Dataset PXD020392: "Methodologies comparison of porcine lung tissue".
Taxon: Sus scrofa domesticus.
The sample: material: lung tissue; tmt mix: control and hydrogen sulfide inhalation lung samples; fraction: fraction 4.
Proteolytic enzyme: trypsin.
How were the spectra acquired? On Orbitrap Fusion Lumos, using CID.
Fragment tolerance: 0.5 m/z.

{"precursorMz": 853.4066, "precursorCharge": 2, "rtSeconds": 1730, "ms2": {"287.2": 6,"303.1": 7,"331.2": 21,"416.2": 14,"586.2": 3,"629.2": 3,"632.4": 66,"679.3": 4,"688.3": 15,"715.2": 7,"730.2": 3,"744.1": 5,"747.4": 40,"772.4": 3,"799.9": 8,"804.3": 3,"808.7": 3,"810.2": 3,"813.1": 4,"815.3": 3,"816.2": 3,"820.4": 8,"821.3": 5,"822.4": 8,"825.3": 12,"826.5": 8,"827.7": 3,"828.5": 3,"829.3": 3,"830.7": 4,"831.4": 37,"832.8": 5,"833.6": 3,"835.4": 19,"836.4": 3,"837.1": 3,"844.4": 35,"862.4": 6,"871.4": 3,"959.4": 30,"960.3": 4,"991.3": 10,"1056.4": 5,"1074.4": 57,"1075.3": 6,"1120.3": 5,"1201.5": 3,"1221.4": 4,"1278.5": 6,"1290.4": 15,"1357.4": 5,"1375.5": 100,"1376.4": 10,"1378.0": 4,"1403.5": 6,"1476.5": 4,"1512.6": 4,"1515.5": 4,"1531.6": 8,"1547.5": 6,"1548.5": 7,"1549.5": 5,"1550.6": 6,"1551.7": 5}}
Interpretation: [+229.1629]-TPGTEEDDSELQR
Confidence in the match: 99%
Modified residues: a TMT 6/10/11-plex tag on the N-terminus; Formula: C66[13C]4H113N18[15N]O30; Mass error: -1.1 ppm; Cleavages seen: 11 of 12; Neutral mass: 1704.799 Da; Order not shown by the fragments: S9-E10
Assigned peaks: 416.2: y3; 632.4: y5; 747.4: y6; 862.4: y7; 991.3: y8; 1120.3: y9; 1221.4: y10; 1278.5: y11; 1375.5: y12; 688.3: y12++; 331.2: b1; 586.2: b4; 715.2: b5; 959.4: b7; 1074.4: b8; 1290.4: b10; 1403.5: b11; 1531.6: b12; 1056.4: b8-H2O; 960.3: b7 isotope; 1075.3: b8 isotope; 1376.4: y12 isotope